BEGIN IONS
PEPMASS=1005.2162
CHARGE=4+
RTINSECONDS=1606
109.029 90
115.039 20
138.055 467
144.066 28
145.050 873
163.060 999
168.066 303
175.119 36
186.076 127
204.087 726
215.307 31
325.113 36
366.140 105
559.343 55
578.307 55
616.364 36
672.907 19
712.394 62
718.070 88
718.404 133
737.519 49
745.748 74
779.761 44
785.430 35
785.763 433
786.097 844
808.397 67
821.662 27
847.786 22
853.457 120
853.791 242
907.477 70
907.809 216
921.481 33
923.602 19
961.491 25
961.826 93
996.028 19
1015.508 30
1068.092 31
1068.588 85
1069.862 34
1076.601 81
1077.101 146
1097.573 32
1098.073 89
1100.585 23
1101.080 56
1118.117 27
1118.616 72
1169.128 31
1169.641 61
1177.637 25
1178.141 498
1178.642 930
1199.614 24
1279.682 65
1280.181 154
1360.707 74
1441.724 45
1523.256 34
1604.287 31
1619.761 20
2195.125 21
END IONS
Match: (tmtpro)-K(tmtpro)WGHN(HexNAc2Hex9)ITEFQQR at M+1
Assignment confidence: probable
Other possibilities: -
Formula: C155[13C]14H268N26[15N]4O80 | Share of listed intensity explained: 68% | Protein match: ERO1-like protein alpha (ERO1A, Q96HE7) | Location: 276-287 | Neutral mass: 4016.836 Da (M+1 peak) | Order not fixed by the main ion series: G3-H4, T7-E8, F9-Q11
Fragment ions: HexNAc fragment 138.055, HexNAc fragment 144.066, HexNAc-2H2O 168.066, y1 175.119, HexNAc-H2O 186.076, HexNAc 204.087, HexHexNAc 366.140, b4++ 559.343, y4 578.307, b5++ 616.364, b6++ 672.907, Y0+++ 718.070, Y0+++ isotope 718.404, b1 737.519, Y1+++ 785.763, Y1+++ isotope 786.097, y6 808.397, Y2+++ 853.457, Y2+++ isotope 853.791, Y3+++ 907.477, Y3+++ isotope 907.809, y7 921.481, b2 923.602, Y4+++ 961.491, Y4+++ isotope 961.826, Y5+++ 1015.508, Y0++ 1076.601, Y0++ isotope 1077.101, Y1++ 1178.141, Y1++ isotope 1178.642, Y2++ 1279.682, Y2++ isotope 1280.181, Y3++ 1360.707, Y4++ 1441.724

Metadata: Sample species: Homo sapiens. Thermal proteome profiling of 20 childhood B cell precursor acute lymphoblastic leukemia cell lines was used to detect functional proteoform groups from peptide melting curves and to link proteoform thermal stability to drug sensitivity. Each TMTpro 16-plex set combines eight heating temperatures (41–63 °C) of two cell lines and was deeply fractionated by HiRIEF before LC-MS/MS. Sample details: material: cells; health: childhood B cell precursor acute lymphoblastic leukemia; extract: soluble protein after heat treatment; fraction: 56. Protein digestion was performed with trypsin. MS2 spectra: HCD, acquired on Q Exactive HF.